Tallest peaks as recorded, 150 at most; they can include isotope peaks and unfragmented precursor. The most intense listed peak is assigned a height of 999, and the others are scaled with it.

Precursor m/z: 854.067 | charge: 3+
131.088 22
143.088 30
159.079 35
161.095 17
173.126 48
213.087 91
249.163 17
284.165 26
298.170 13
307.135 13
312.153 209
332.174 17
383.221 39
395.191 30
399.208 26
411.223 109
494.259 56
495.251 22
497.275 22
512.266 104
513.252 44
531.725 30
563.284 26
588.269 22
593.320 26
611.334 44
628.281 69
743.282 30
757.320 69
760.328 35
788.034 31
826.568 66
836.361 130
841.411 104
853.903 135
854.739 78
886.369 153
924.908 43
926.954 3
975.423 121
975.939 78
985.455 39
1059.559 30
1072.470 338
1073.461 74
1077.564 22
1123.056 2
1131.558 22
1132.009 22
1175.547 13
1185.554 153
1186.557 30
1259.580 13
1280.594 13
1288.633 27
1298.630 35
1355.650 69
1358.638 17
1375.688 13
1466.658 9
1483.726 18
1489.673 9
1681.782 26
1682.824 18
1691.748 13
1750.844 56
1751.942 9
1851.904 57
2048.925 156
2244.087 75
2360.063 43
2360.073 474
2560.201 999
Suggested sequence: SLPDVVTS(ph)PTQGLISVEEDNHSR (confidence 99%)
Modified residues: phosphorylation on S8 | Theoretical neutral mass: 2559.1854 Da | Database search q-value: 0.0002 | Precursor neutral mass: 2559.179 Da | Stretches of unproven order: S1-L2, D4-V5, P9-T10, S15-V16, H21-R23
Peak assignments: 173.126 [a2]; 213.087 [int PD]; 298.170 [b3]; 312.153 [int PDV]; 395.191 [b4-H2O]; 399.208 [y3]; 411.223 [int PDVV]; 494.259 [b5-H2O]; 495.251 [y4-H2O]; 512.266 [b5]; 513.252 [y4]; 593.320 [b6-H2O]; 611.334 [b6]; 628.281 [y5]; 757.320 [y6]; 841.411 [y15 2+]; 886.369 [y7]; 924.908 [y16 2+]; 975.423 [y17 2+]; 1072.470 [y9]; 1131.558 [y21-H3PO4 2+]; 1132.009 [y20 2+]; 1185.554 [y10]; 1186.557 [y10 13C]; 1280.594 [prec 2+]; 1298.630 [y11]; 1355.650 [y12]; 1358.638 [b13-NH3]; 1466.658 [y13-NH3]; 1483.726 [y13]; 1681.782 [y15]; 1750.844 [y16-H3PO4]; 1851.904 [y17-H3PO4]; 2048.925 [y18]; 2360.073 [y21]; 2560.201 [prec]

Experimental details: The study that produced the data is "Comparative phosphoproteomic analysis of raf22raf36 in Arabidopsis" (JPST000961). Sample species: Arabidopsis thaliana. The proteins had been digested by trypsin. Acquisition was done on TripleTOF 5600.